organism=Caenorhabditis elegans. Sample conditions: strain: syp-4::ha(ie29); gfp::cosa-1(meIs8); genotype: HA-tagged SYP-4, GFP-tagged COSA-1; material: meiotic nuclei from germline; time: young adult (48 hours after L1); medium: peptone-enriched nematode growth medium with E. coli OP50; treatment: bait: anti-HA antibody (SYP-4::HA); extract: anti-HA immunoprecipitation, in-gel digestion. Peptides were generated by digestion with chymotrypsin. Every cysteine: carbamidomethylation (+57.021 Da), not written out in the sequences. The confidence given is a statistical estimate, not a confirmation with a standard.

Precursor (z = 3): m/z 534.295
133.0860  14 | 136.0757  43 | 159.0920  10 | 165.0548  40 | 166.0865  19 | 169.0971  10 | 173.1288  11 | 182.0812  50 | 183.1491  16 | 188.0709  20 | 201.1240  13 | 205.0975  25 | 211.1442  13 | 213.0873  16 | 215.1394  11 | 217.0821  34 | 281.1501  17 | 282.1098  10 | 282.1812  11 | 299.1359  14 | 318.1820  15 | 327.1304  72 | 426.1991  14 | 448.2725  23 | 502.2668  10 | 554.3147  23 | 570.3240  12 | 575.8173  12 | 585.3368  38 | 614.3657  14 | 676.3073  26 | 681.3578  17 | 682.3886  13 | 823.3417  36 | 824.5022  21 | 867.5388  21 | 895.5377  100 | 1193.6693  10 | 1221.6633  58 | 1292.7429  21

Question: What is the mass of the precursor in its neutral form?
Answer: Multiplying (m/z − 1.00728) by 3 gives a neutral mass of 1599.863 Da.

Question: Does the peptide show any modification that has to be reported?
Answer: The answer is no.

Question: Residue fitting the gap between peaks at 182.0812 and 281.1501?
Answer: Gap: 99.0689 | Match: valine (V) | Residue mass: 99.0684

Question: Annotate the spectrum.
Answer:
182.0812 → y1+
281.1501 → y2+
614.3657 → b5+
824.5022 → b7+
895.5377 → b8+
448.2725 → b8++
554.3147 → b10++
1221.6633 → b11+
867.5388 → a8+
1193.6693 → a11+
282.1812 → int(PIA)
327.1304 → int(PDN)
426.1991 → int(PDNV)
136.0757 → immonium Y

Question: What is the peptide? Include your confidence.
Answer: {"KSRELPIAPDNVVY": "99%"}

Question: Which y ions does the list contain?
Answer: y1 and y2.